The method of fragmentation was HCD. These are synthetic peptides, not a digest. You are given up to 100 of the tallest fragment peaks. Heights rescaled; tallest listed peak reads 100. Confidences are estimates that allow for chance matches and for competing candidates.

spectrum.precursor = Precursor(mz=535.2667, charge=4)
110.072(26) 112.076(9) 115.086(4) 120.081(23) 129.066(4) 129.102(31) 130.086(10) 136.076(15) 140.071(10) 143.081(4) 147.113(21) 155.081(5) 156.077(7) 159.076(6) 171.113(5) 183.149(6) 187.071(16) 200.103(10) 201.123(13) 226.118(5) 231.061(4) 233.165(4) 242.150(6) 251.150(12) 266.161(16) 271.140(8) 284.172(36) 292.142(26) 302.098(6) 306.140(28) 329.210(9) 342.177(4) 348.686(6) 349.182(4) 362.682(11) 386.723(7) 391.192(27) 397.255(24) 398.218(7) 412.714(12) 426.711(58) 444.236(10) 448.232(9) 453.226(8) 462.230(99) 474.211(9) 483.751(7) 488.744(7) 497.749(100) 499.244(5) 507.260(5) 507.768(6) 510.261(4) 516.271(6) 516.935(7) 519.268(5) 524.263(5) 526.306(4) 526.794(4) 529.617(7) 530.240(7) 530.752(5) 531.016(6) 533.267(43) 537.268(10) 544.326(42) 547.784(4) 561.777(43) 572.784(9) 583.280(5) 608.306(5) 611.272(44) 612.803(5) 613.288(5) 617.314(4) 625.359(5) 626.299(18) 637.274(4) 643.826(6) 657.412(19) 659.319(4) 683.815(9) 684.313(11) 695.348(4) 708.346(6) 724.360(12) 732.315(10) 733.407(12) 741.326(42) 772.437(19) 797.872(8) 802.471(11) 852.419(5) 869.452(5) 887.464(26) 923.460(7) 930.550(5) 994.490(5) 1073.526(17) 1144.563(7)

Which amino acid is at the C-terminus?
K (lysine).

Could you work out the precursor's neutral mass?
2137.038 Da, obtained as 4 × (m/z − 1.00728).

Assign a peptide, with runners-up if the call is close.
ERGMHLGAAAAGEDDLFLHK
Match probability: 0.95

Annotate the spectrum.
y(1) +K = 147.11, y(2) +H = 284.17, y(3) +L = 397.26, y(4) +F = 544.33, y(5) +L = 657.41, y(5)^2+ = 329.21, y(6) +D = 772.44, y(6)^2+ = 386.72, y(7) +D = 887.46, y(7)^2+ = 444.24, y(9) +GE = 1073.53, y(9)^2+ = 537.27, y(10) +A = 1144.56, y(10)^2+ = 572.78, y(11)^2+ +A = 608.31, y(12)^2+ +A = 643.83, y(13)^3+ +A = 453.23, b(4) = 474.21, b(5) +H = 611.27, b(5)^2+ = 306.14, b(6) +L = 724.36, b(6)^2+ = 362.68, b(7)^2+ +G = 391.19, b(8) +A = 852.42, b(8)^2+ = 426.71, b(9) +A = 923.46, b(9)^2+ = 462.23, b(10) +A = 994.49, b(10)^2+ = 497.75, b(11)^2+ +A = 533.27, b(12)^2+ +G = 561.78, b(13)^2+ +E = 626.30, b(14)^2+ +D = 683.82, b(15)^2+ +D = 741.33, b(16)^2+ +L = 797.87, y(1)-H2O = 129.10, y(1)-NH3 = 130.09, y(2)-H2O = 266.16, y(7)-H2O = 869.45, b(10)-H2O^2+ = 488.74, b(11)-H2O^2+ = 524.26, b(15)-H2O^2+ = 732.32, a(5) = 583.28, p-NH3^4+ = 531.02, internal-AA-CO = 115.09, internal-GA = 129.07, internal-AA = 143.08, internal-GE-CO = 159.08, internal-LG = 171.11, internal-GE = 187.07, internal-GAA = 200.10, internal-DD = 231.06, internal-LGA = 242.15, internal-HL = 251.15, internal-GAAA = 271.14, internal-GED = 302.10, internal-FLH = 398.22, imm. H = 110.07, imm. F = 120.08, b(14)^2+ M+1 = 684.31